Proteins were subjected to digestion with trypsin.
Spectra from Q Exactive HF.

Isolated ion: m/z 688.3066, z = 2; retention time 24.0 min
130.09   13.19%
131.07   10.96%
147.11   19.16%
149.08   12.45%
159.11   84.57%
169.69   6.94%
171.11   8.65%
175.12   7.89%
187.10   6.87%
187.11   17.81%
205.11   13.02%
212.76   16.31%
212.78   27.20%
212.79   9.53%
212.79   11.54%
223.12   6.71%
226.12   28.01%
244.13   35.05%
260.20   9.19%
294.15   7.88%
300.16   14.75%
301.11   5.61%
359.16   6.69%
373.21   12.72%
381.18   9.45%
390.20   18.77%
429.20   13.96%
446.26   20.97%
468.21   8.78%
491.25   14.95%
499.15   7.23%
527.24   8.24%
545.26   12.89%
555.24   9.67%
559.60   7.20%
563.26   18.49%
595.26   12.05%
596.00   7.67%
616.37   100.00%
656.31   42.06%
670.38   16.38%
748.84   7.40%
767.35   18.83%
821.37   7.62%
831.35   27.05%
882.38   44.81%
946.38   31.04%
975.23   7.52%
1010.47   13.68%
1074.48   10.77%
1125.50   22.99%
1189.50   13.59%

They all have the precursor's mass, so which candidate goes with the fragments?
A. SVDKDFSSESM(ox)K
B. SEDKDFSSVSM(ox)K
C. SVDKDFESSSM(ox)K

The answer is C, SVDKDFESSSM(ox)K.

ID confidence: firm
Fragment matches:
  130.09 y1-NH3
  147.11 y1
  159.11 a2
  187.11 b2
  294.15 y2
  359.16 internal DKD
  381.18 y3
  468.21 y4
  491.25 y5-CH4SO
  527.24 b5-H2O
  545.26 b5
  555.24 y5
  563.26 y10-CH4SO^2
  595.26 y10^2
  656.31 precursor-CH4SO^2
  767.35 y7-CH4SO
  821.37 b7
  831.35 y7
  882.38 y8-CH4SO
  946.38 y8
  1010.47 y9-CH4SO
  1074.48 y9
  1125.50 y10-CH4SO
  1189.50 y10